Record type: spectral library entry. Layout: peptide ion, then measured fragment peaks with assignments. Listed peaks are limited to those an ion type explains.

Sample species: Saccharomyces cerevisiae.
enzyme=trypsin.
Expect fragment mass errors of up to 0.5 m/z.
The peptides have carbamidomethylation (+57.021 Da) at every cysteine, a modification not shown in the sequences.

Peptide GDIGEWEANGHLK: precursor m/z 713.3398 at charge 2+
315.2, 0.22 a4
397.3, 0.10 y3
472.2, 0.19 b5
550.3, 0.19 y5-H2O
568.4, 0.38 y5
627.4, 0.48 y11 2+
639.4, 0.38 y6
658.3, 0.34 b6
659.3, 0.12 b6 13C
684.9, 0.20 y12 2+
704.4, 0.88 p-H2O 2+
751.4, 0.11 y7-NH3
768.4, 1.00 y7
769.4, 0.21 y7 13C
787.3, 0.24 b7
840.4, 0.28 b8-H2O
954.5, 0.70 y8
955.5, 0.31 y8 13C
1083.6, 0.16 y9
1122.6, 0.21 y10-H2O
1140.6, 0.44 y10
Confidence: almost certain, 99%

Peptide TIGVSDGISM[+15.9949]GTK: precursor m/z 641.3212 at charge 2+
272.2, 0.47 b3
305.2, 0.17 y3
343.3, 0.44 a4
440.3, 0.15 b5-H2O
521.3, 0.14 y5-H2O
534.3, 0.20 y11 2+
539.3, 0.46 y5
573.3, 0.05 b6
590.8, 0.10 y12 2+
602.3, 0.11 a7
634.4, 0.09 y6-H2O
709.4, 0.44 y7
725.4, 0.12 b8-H2O
824.4, 0.35 y8
911.5, 1.00 y9
912.4, 0.19 y9 13C
1050.5, 0.05 y11-NH3
1067.5, 0.24 y11
Confidence: almost certain, 99%

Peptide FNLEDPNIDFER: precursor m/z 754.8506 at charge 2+
245.1, 0.14 b2-NH3
262.2, 0.55 b2
357.2, 0.08 b3-H2O
358.2, 0.25 b3-NH3
375.2, 0.79 b3
445.8, 0.14 y7 2+
476.3, 0.09 a4
486.3, 0.09 b4-H2O
487.3, 0.10 b4-NH3
504.3, 0.25 b4
566.3, 0.81 y4
567.3, 0.18 y4 13C
619.3, 0.56 b5
620.3, 0.19 b5 13C
624.3, 0.22 y10 2+
679.4, 0.09 y5
698.4, 0.08 b6-H2O
745.9, 0.13 p-H2O 2+
793.4, 0.20 y6
890.5, 1.00 y7
891.5, 0.38 y7 13C
943.5, 0.23 b8
1005.5, 0.47 y8
1134.6, 0.21 y9
1135.6, 0.16 y9 13C
Confidence: almost certain, 99%